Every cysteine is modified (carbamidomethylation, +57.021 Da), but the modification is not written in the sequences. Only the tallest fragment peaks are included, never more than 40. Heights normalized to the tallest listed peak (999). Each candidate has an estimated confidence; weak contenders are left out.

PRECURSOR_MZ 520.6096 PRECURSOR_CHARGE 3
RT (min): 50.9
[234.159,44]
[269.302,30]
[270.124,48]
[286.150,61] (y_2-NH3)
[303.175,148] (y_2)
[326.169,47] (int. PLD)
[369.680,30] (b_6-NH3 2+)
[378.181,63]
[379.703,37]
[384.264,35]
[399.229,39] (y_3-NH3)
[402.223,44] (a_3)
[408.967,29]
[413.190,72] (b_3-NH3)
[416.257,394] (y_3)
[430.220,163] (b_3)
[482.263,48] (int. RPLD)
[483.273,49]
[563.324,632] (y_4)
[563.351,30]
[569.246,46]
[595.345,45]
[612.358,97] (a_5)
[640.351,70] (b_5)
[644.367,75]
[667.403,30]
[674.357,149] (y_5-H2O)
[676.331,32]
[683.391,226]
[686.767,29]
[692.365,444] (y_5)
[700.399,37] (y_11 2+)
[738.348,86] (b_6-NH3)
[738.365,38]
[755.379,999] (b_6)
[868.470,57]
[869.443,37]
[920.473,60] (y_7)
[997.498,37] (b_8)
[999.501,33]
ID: CLRPLDIEFLQR
Reliability: very strong, 99%
Modifications: only the fixed ones; Mass error: -14.1 ppm; Backbone bonds with an ion: 8 of 11; Observed mass: 1558.807 Da; Termini: one end was not made by the enzyme

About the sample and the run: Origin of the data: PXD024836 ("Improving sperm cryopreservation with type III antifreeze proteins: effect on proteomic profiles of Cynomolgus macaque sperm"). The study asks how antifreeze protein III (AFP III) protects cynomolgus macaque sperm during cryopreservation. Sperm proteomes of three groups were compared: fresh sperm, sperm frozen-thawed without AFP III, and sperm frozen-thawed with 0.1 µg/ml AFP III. Sample details: organism: Macaca fascicularis; material: sperm. Protein cleavage by trypsin. These spectra were measured on timsTOF Pro.